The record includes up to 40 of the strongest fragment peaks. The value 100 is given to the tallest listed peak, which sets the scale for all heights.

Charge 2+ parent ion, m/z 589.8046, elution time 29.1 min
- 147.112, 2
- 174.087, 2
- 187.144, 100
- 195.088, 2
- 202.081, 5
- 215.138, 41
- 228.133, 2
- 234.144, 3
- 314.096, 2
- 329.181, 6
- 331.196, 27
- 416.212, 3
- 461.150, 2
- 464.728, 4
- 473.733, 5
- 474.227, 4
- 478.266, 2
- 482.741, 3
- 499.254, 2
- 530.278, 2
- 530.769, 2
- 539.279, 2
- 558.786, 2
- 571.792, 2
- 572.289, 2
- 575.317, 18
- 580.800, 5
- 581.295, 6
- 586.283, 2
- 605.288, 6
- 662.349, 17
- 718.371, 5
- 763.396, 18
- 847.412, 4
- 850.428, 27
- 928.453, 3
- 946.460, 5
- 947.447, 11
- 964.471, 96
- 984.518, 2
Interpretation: TLNSTSPFPSK (99%)
Modifications: none; Theoretical neutral mass: 1177.5979 Da; Precursor mass error: -2.8 ppm; Explained intensity: 92%; Precursor neutral mass: 1177.595 Da
Fragment ions: 147.11 y1, 234.14 y2, 331.20 y3, 478.27 y4, 575.32 y5, 662.35 y6, 763.40 y7, 850.43 y8, 964.47 y9, 482.74 y9^2, 539.28 y10^2, 215.14 b2, 329.18 b3, 416.21 b4, 946.46 y9-H2O, 947.45 y9-NH3, 473.73 y9-H2O^2, 474.23 y9-NH3^2, 530.28 y10-H2O^2, 530.77 y10-NH3^2, 499.25 b5-H2O, 586.28 b6-H2O, 187.14 a2, 580.80 prec-H2O^2, 581.30 prec-NH3^2, 174.09 internal NS-CO, 202.08 internal NS, 228.13 internal LN
Looks chimeric with: DSEEIDDVTR, 2+, precursor 589.76. Ions: 461.15 b4, 605.29 y5, 718.37 y6, 847.41 y7

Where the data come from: Sample details: run type: standard. Fragmentation by HCD. No biological sample was used; the peptides were synthesised.